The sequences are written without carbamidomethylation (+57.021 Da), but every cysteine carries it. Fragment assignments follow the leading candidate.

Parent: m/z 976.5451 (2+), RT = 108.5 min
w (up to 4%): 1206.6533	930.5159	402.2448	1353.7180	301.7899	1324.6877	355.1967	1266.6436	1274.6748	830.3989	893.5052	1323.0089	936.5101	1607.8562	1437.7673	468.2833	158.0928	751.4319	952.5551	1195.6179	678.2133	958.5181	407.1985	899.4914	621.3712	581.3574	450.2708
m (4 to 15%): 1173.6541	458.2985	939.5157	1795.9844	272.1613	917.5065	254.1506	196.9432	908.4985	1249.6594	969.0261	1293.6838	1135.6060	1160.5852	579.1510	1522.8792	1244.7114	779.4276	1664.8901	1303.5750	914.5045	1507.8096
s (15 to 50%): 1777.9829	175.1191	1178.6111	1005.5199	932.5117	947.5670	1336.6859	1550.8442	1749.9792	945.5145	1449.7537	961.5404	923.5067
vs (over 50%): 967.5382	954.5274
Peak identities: none made
Candidates: unknown
Neutral mass: 1951.076 Da

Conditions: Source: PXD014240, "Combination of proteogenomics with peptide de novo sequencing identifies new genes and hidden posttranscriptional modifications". Source organism: Sordaria macrospora. Sample conditions: strain: R19027 (wild type); genotype: wild type; genome: PRJNA391581; material: mycelium; time: 7 days; medium: BMM liquid medium; method: trypsin digestion, pH 8. Digested with trypsin.